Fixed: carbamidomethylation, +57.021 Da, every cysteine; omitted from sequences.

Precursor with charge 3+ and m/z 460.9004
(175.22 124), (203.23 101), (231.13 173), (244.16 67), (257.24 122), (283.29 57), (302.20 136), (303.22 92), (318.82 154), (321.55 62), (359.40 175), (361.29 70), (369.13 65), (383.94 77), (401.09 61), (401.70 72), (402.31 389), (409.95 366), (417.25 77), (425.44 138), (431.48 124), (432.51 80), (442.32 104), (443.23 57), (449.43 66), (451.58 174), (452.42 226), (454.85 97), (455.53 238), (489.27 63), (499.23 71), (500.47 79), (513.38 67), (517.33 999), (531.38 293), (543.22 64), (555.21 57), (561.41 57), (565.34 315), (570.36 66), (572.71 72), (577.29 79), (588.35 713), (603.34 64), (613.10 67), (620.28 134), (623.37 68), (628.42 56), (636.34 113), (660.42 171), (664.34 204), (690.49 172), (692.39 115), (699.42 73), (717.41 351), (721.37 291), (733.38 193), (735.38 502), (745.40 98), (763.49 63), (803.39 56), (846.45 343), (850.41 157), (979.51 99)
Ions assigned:
175.22 y1
402.31 y3
531.38 y4
660.42 y5
717.41 y6
359.40 y6++
244.16 b2
517.33 b5
664.34 b6
721.37 b7
361.29 b7++
850.41 b8
979.51 b9
513.38 y4-H2O
699.42 y6-H2O
452.42 y8-H2O++
442.32 b4-H2O
499.23 b5-H2O
489.27 a5
303.22 y2 or a3
Call: SRSEGFGEEVKR
ID confidence: firm, 99%
Modified residues: none; Elemental formula: C57H93N19O21; Calculated monoisotopic mass: 1379.6793 Da; Error: +0.0 ppm; Intensity explained: 40%; Bonds covered: 7 of 11; Order not fixed by the main ion series: S1-R2, S3-G5, V10-K11

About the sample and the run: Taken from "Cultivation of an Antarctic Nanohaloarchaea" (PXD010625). Recorded for this sample: run type: fraction series; organism: Candidatus Nanohaloarchaeum antarcticus with Halorubrum lacusprofundi (enrichment co-culture); material: cells (whole cell protein extract); extract: SDS-PAGE gel slice, in-gel trypsin digest; fraction: gel slice 52-95 kDa. Digested with trypsin. The mass spectrometer used for acquisition was Orbitrap Fusion Lumos. Expect fragment mass errors of up to 0.5 m/z.